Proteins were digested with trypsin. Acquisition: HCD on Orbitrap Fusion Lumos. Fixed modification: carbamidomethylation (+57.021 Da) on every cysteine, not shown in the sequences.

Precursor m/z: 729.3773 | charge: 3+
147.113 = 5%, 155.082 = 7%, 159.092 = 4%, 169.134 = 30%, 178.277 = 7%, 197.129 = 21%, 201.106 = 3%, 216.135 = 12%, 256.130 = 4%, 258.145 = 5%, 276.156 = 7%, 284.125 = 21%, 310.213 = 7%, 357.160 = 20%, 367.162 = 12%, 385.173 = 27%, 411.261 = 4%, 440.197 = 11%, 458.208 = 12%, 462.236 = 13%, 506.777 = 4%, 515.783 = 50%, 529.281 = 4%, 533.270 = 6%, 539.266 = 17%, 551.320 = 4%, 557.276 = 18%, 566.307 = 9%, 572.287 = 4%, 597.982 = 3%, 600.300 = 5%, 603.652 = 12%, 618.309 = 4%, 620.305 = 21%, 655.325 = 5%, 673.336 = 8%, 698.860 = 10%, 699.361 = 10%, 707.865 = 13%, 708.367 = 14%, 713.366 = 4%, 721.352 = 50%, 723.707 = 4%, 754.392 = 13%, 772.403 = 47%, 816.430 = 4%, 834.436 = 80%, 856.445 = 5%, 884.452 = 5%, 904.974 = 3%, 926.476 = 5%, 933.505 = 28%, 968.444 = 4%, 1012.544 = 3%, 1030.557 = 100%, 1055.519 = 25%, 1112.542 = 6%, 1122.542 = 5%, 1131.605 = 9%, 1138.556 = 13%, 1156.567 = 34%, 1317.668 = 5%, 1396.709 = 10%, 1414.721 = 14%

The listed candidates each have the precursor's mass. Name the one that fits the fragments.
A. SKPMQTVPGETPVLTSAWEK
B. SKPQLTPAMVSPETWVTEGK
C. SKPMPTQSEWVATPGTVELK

The peptide is SKPMQTVPGETPVLTSAWEK (A). Matched b and y ion counts: 22 for A, 2 for B and 2 for C.

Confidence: 99%
Peak identities:
147.113: y1
276.156: y2
462.236: y3
533.270: y4
620.305: y5
721.352: y6
834.436: y7
933.505: y8
1030.557: y9
515.783: y9²⁺
1131.605: y10
566.307: y10²⁺
1317.668: y12
1414.721: y13
707.865: y13²⁺
216.135: b2
572.287: b5
673.336: b6
772.403: b7
926.476: b9
1055.519: b10
1156.567: b11
258.145: y2-H2O
816.430: y7-H2O
1012.544: y9-H2O
506.777: y9-H2O²⁺
1396.709: y13-H2O
698.860: y13-H2O²⁺
655.325: b6-H2O
754.392: b7-H2O
1138.556: b11-H2O
618.309: b12-H2O²⁺
723.707: precursor-NH3³⁺
155.082: PG internal
169.134: VP-CO internal
197.129: VP internal
284.125: PGE internal
310.213: PVL internal
357.160: PMQ internal
385.173: PGET internal
411.261: TPVL internal
458.208: PMQT internal
557.276: PMQTV internal
159.092: Imm-W
699.361: y13-H2O²⁺ 13C
708.367: y13²⁺ 13C